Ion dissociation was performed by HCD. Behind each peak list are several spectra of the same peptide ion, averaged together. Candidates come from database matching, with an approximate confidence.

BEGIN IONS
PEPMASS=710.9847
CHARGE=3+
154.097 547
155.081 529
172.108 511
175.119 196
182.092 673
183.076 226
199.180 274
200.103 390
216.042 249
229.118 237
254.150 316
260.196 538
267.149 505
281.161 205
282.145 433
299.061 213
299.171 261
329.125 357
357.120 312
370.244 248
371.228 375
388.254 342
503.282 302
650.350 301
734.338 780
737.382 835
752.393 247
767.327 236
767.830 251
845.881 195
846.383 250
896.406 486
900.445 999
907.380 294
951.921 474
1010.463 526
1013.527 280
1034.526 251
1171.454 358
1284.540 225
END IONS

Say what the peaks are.
* 172.108 = a2
* 182.092 = b2-H2O
* 183.076 = b2-NH3
* 200.103 = b2
* 229.118 = internal-VE
* 260.196 = y2
* 281.161 = b3-H2O
* 282.145 = b3-NH3
* 299.171 = b3
* 370.244 = y3-H2O
* 371.228 = y3-NH3
* 388.254 = y3
* 503.282 = y4
* 650.350 = y5
* 737.382 = y6
* 900.445 = y7
* 1013.527 = y8

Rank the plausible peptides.
QAVET[+79.9663]AKET[+79.9663]LYSFDQLK
Estimated probability: 0.98
Close rivals: nothing close